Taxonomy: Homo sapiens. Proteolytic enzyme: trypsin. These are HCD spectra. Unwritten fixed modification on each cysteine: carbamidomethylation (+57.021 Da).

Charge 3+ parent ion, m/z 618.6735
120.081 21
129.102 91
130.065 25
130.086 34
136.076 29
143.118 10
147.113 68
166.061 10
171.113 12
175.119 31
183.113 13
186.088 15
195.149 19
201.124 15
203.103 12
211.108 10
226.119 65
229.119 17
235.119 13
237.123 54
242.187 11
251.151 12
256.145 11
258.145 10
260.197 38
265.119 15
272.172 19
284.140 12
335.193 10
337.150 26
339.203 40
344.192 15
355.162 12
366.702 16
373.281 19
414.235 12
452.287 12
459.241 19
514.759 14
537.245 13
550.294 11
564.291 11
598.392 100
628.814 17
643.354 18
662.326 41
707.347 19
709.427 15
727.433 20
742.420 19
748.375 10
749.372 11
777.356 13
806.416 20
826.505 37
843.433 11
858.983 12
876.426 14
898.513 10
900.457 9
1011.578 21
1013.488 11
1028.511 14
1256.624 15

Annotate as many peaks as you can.
598.392 [y5] | 129.102 [y1-H2O] | 147.113 [y1] | 339.203 [internal PQL] | 260.197 [y2] | 826.505 [y7] | 130.086 [y1-NH3] | 337.150 [internal EPQ-H2O] | 1011.578 [y9] | 727.433 [y6] | 373.281 [y3] | 628.814 [b10^2+] | 1256.624 [b10] | 709.427 [y6-H2O] | 1028.511 [b8] | 514.759 [b8^2+] | 355.162 [internal EPQ] | 452.287 [internal PQLL] | 242.187 [y2-H2O] | 843.433 [b6] | 564.291 [b9^2+] | 256.145 [b4-H2O^2+] | 900.457 [b7]

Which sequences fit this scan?
M(+15.99)KRPWQGQVEPQLLK
Confidence: high, 99%
Alternative assignments: -